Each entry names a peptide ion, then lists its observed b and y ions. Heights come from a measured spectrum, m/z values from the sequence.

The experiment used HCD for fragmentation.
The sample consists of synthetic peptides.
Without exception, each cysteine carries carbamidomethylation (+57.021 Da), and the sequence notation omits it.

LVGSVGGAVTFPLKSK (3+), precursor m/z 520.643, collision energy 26
```text
147.113 (1%) (y1)
213.160 (26%) (b2)
234.145 (3%) (y2)
270.181 (2%) (b3)
286.692 (2%) (y5++)
357.213 (1%) (b4)
360.226 (1%) (y6++)
362.240 (1%) (y3)
410.750 (1%) (y7++)
456.282 (1%) (b5)
460.284 (1%) (y8++)
475.324 (1%) (y4)
495.803 (1%) (y9++)
524.313 (2%) (y10++)
552.824 (12%) (y11++)
570.325 (1%) (b7)
572.377 (10%) (y5)
602.358 (7%) (y12++)
641.362 (1%) (b8)
645.874 (4%) (y13++)
674.385 (100%) (y14++)
719.445 (3%) (y6)
723.919 (12%) (y15++)
740.430 (1%) (b9)
820.493 (7%) (y7)
841.478 (1%) (b10)
919.561 (3%) (y8)
990.598 (1%) (y9)
1047.620 (1%) (y10)
1104.641 (3%) (y11)
1203.710 (1%) (y12)
```

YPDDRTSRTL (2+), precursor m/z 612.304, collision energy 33
```text
132.102 (16%) (y1)
367.219 (39%) (y6++)
424.733 (100%) (y7++)
482.246 (27%) (y8++)
496.233 (17%) (b8++)
530.773 (17%) (y9++)
546.757 (27%) (b9++)
577.330 (10%) (y5)
835.358 (15%) (b7)
```

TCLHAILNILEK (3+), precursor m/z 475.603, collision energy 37
```text
147.113 (64%) (y1)
256.618 (27%) (b4++)
262.086 (26%) (b2)
276.155 (60%) (y2)
292.136 (15%) (b5++)
348.679 (2%) (b6++)
375.170 (11%) (b3)
389.239 (75%) (y3)
405.221 (2%) (b7++)
462.242 (2%) (b8++)
502.324 (29%) (y4)
512.229 (61%) (b4)
525.819 (21%) (y9++)
583.266 (100%) (b5)
616.366 (38%) (y5)
696.350 (44%) (b6)
729.451 (33%) (y6)
809.434 (13%) (b7)
842.535 (15%) (y7)
913.572 (23%) (y8)
923.477 (20%) (b8)
1036.561 (3%) (b9)
1050.631 (6%) (y9)
```

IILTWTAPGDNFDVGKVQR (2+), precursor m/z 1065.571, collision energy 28
```text
175.119 (4%) (y1)
227.175 (16%) (b2)
303.178 (4%) (y2)
340.259 (9%) (b3)
402.246 (6%) (y3)
441.307 (12%) (b4)
530.341 (1%) (y4)
587.362 (10%) (y5)
627.386 (3%) (b5)
666.339 (13%) (y12++)
686.431 (19%) (y6)
701.857 (8%) (y13++)
728.434 (6%) (b6)
752.381 (6%) (y14++)
799.471 (6%) (b7)
801.458 (4%) (y7)
845.421 (9%) (y15++)
895.945 (14%) (y16++)
948.526 (2%) (y8)
952.487 (13%) (y17++)
1009.029 (2%) (y18++)
1062.569 (15%) (y9)
1177.596 (2%) (y10)
1234.617 (5%) (y11)
1331.670 (100%) (y12)
1402.707 (24%) (y13)
1503.755 (20%) (y14)
1689.834 (4%) (y15)
1790.882 (1%) (y16)
```

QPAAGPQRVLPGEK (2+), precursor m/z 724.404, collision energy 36
```text
147.113 (41%) (y1)
226.119 (15%) (b2)
276.155 (5%) (y2)
430.230 (100%) (y4)
651.352 (29%) (b13++)
1018.579 (5%) (b10)
1023.595 (15%) (y9)
1080.616 (23%) (y10)
1151.653 (13%) (y11)
1222.690 (27%) (y12)
```

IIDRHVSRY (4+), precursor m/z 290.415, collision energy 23
```text
212.459 (1%) (b5+++)
262.645 (2%) (y4++)
273.152 (3%) (y6+++)
311.495 (6%) (y7+++)
318.185 (1%) (b5++)
331.174 (1%) (y5++)
338.182 (1%) (y2)
349.189 (100%) (y8+++)
409.225 (5%) (y6++)
425.214 (13%) (y3)
466.738 (43%) (y7++)
523.281 (2%) (y8++)
524.283 (7%) (y4)
661.342 (1%) (y5)
```

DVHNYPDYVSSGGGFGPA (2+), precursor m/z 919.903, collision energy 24
```text
187.108 (100%) (y2)
244.129 (76%) (y3)
352.162 (4%) (b3)
391.198 (15%) (y4)
448.219 (8%) (y5)
466.204 (9%) (b4)
505.241 (7%) (y6)
552.243 (1%) (b9++)
562.262 (13%) (y7)
595.759 (1%) (b10++)
629.268 (35%) (b5)
649.294 (14%) (y8)
696.297 (3%) (b13++)
724.807 (8%) (b14++)
726.321 (1%) (b6)
736.326 (38%) (y9)
798.342 (5%) (b15++)
812.855 (2%) (y16++)
826.852 (12%) (b16++)
835.394 (9%) (y10)
841.348 (7%) (b7)
875.379 (5%) (b17++)
1004.411 (14%) (b8)
1103.479 (44%) (b9)
1190.511 (8%) (b10)
1210.537 (10%) (y13)
1277.543 (5%) (b11)
1334.565 (3%) (b12)
1391.586 (3%) (b13)
1448.608 (6%) (b14)
1595.676 (4%) (b15)
1652.698 (2%) (b16)
```

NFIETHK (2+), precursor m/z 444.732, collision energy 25
```text
147.113 (4%) (y1)
262.119 (36%) (b2)
284.172 (5%) (y2)
314.177 (1%) (y5++)
375.203 (11%) (b3)
385.219 (11%) (y3)
387.711 (24%) (y6++)
504.245 (1%) (b4)
514.262 (32%) (y4)
627.346 (100%) (y5)
742.352 (3%) (b6)
774.414 (9%) (y6)
```

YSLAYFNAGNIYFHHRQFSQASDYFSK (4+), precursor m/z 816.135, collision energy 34
```text
147.113 (48%) (y1)
234.145 (84%) (y2)
251.103 (100%) (b2)
364.187 (33%) (b3)
381.213 (37%) (y3)
435.224 (31%) (b4)
544.277 (62%) (y4)
598.287 (7%) (b5)
659.304 (9%) (y5)
746.336 (17%) (y6)
778.035 (10%) (y19+++)
800.879 (52%) (y13++)
801.714 (16%) (y20+++)
817.373 (30%) (y7)
839.728 (15%) (y21+++)
869.408 (40%) (y14++)
888.751 (20%) (y22+++)
930.436 (12%) (b8)
942.942 (34%) (y15++)
943.105 (12%) (y23+++)
966.784 (10%) (y24+++)
987.457 (20%) (b9)
1024.474 (58%) (y16++)
1032.463 (13%) (y9)
1081.016 (13%) (y17++)
1138.038 (18%) (y18++)
1166.548 (42%) (y19++)
1202.067 (47%) (y20++)
1259.088 (37%) (y21++)
1332.623 (26%) (y22++)
```

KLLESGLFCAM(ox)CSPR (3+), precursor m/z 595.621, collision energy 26
```text
175.119 (4%) (y1)
242.186 (2%) (b2)
260.121 (5%) (y4++)
272.172 (23%) (y2)
314.687 (1%) (b6++)
333.639 (16%) (y5++)
355.270 (5%) (b3)
359.204 (22%) (y3)
369.157 (18%) (y6++)
371.229 (3%) (b7++)
444.763 (6%) (b8++)
449.172 (48%) (y7++)
484.313 (8%) (b4)
519.234 (64%) (y4)
522.707 (36%) (y8++)
524.778 (9%) (b9++)
560.297 (7%) (b10++)
571.345 (3%) (b5)
579.249 (2%) (y9++)
607.759 (1%) (y10++)
628.366 (24%) (b6)
633.815 (5%) (b11++)
651.275 (3%) (y11++)
666.270 (61%) (y5)
713.830 (1%) (b12++)
715.797 (1%) (y12++)
737.307 (87%) (y6)
741.451 (100%) (b7)
757.346 (1%) (b13++)
772.339 (1%) (y13++)
828.881 (1%) (y14++)
888.519 (53%) (b8)
897.338 (55%) (y7)
1044.406 (10%) (y8)
1048.550 (12%) (b9)
1119.587 (11%) (b10)
1266.622 (3%) (b11)
1301.544 (1%) (y11)
```

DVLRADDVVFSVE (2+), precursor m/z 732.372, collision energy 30
```text
148.060 (33%) (y1)
215.103 (3%) (b2)
247.129 (48%) (y2)
328.187 (1%) (b3)
334.161 (12%) (y3)
393.193 (3%) (b7++)
442.727 (14%) (b8++)
481.229 (10%) (y4)
484.288 (2%) (b4)
492.261 (14%) (b9++)
555.325 (1%) (b5)
565.796 (3%) (b10++)
580.298 (2%) (y5)
609.312 (4%) (b11++)
670.352 (8%) (b6)
785.379 (35%) (b7)
884.447 (98%) (b8)
983.516 (100%) (b9)
1130.584 (32%) (b10)
1217.616 (25%) (b11)
1249.642 (1%) (y11)
1316.684 (3%) (b12)
```

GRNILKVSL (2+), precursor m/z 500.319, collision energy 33
```text
132.102 (13%) (y1)
214.130 (4%) (b2)
219.134 (61%) (y2)
221.132 (1%) (b4++)
277.674 (1%) (b5++)
318.202 (5%) (y3)
328.173 (6%) (b3)
341.722 (5%) (b6++)
391.256 (95%) (b7++)
434.772 (34%) (b8++)
441.257 (21%) (b4)
446.297 (8%) (y4)
554.341 (100%) (b5)
559.381 (2%) (y5)
672.465 (1%) (y6)
682.436 (93%) (b6)
781.504 (22%) (b7)
786.508 (1%) (y7)
868.536 (1%) (b8)
```